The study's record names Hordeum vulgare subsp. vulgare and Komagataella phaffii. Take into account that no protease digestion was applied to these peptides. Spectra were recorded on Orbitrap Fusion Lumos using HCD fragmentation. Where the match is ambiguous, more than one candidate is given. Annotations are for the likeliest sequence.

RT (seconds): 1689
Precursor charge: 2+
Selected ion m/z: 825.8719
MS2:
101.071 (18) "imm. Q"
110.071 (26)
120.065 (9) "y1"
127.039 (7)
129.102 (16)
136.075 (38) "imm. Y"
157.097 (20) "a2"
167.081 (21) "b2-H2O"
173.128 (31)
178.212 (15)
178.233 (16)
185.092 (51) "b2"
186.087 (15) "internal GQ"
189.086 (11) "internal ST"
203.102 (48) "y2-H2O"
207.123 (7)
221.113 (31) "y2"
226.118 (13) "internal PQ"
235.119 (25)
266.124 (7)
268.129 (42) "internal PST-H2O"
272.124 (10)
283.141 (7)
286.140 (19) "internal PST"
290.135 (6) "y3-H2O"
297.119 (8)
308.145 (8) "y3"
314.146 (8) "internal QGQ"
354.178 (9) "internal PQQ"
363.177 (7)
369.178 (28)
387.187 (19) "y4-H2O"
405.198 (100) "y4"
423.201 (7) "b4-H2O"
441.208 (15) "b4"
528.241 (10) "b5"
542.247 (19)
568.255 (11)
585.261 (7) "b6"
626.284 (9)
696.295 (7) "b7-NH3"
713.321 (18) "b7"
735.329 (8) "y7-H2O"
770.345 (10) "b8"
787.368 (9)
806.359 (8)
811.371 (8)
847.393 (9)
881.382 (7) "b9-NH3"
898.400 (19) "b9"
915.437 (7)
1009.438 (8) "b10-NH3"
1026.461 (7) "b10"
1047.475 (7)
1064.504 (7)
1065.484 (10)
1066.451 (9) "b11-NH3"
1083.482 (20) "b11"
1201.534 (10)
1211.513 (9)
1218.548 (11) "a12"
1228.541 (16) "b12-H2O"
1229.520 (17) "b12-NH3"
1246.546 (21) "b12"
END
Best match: SPQQSGQGQQGYPSTT (prob. 99%)
Modified residues: none | Molecular formula: C67H103N21O28 | Calculated monoisotopic mass: 1649.7281 Da | Precursor mass error: +0.7 ppm | Cleavages seen: 13 of 15 | Observed mass: 1649.729 Da